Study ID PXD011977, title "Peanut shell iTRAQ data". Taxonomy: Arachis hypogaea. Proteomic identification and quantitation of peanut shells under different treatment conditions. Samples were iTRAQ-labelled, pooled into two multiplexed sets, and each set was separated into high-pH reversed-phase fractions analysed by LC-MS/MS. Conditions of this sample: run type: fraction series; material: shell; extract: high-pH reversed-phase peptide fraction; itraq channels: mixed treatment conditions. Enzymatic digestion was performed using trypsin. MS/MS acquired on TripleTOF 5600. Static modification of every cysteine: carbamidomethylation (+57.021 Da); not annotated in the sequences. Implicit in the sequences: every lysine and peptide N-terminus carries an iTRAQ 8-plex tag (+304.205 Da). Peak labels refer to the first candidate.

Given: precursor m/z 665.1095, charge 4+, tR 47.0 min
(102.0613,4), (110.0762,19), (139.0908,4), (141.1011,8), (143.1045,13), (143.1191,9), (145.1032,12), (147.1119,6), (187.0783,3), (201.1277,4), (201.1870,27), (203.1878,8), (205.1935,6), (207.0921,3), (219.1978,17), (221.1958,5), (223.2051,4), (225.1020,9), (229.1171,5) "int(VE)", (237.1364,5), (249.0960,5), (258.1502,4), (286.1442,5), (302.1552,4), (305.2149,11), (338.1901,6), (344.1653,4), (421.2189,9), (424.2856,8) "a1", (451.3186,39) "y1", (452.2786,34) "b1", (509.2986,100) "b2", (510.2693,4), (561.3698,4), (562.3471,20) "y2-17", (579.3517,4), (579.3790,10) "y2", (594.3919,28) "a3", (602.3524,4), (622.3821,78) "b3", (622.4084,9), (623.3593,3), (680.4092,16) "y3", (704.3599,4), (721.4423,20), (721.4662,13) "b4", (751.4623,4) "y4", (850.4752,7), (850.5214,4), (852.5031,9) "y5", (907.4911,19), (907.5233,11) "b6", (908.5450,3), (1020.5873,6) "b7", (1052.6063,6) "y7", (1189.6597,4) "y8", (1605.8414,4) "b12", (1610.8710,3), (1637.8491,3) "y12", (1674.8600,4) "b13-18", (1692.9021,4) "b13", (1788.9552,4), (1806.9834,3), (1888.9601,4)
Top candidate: FGIVEGLM[+15.9949]TTVHSITATQK (almost certain, 99%)
Mods: oxidation on M8; Formula: C104[13C]14H197N29[15N]2O35S; Calculated monoisotopic mass: 2656.4719 Da; Error: -23.7 ppm; Explained intensity: 56%; Backbone bonds with an ion: 14 of 18; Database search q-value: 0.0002; Measured neutral mass: 2656.409 Da; Residues whose order the peaks leave open: E5-G6, M8-V11